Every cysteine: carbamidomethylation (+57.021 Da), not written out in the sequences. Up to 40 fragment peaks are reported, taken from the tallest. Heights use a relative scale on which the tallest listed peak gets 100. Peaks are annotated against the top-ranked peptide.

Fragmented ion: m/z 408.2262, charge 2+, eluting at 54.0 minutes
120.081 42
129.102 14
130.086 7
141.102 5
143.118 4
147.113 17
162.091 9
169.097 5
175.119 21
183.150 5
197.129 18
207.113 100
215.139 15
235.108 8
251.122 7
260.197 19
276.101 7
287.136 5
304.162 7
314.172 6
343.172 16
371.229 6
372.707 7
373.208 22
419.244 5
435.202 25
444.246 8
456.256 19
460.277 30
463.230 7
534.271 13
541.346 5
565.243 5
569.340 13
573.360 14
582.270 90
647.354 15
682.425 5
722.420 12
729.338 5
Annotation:
a2 141.102
b2 169.097
y1 175.119
y6(2+) 372.707
y3 419.244
y4 534.271
y5 647.354
Candidates, best first:
#1 APLDIMR - good
Molecular formula: C35H62N10O10S | Precursor error: +0.9 ppm | Intensity explained: 11% | Precursor neutral mass: 814.438 Da
Likely interfering peptide: RADILLVAPEK (3+, m/z 408.92): y1 147.113, b3 343.172, y3 373.208, y4 444.246, b4 456.256, b5 569.340, b6 682.425

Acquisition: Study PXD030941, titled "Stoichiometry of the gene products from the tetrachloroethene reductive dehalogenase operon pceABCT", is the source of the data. Species sampled: Dehalobacter restrictus. Digest: trypsin. Setup: Orbitrap Exploris 480, HCD.